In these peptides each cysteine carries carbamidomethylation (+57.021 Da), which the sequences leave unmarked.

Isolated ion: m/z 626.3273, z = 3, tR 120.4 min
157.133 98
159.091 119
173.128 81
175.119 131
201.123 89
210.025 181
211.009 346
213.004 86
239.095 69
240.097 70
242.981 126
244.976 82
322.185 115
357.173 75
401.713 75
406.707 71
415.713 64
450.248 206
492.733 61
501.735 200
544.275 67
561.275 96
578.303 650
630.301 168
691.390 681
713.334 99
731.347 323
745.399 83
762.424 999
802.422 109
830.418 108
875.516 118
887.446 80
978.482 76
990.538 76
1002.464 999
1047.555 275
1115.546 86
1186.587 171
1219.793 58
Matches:
1. WRTGETVGDIALQQFR (very strong, 99%)
Modified residues: none | Chemical formula: C83H129N25O25 | Theoretical neutral mass: 1875.9591 Da | Mass error: +0.5 ppm | Intensity explained: 83% | Cleavages seen: 11 of 15 | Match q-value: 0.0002 | Order not shown by the fragments: W1-E5
Ion assignments: y1+ 175.119; y2+ 322.185; y3+ 450.248; y4+ 578.303; y5+ 691.390; y6+ 762.424; y7+ 875.516; y8+ 990.538; y9+ 1047.555; b5+ 630.301; b6+ 731.347; b7+ 830.418; b7++ 415.713; b8+ 887.446; b9+ 1002.464; b9++ 501.735; b10+ 1115.546; b11+ 1186.587; y4-NH3+ 561.275; y6-NH3+ 745.399; b6-H2O+ 713.334; b6-H2O++ 357.173; b7-H2O++ 406.707; b9-H2O++ 492.733; a7+ 802.422; TV-CO internal 173.128; TV internal 201.123; immonium W 159.091

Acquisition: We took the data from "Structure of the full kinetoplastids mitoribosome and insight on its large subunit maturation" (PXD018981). Species in the dataset: Leishmania tarentolae and Trypanosoma cruzi cruzi. Digestion was done with trypsin. Acquisition was done on Q Exactive.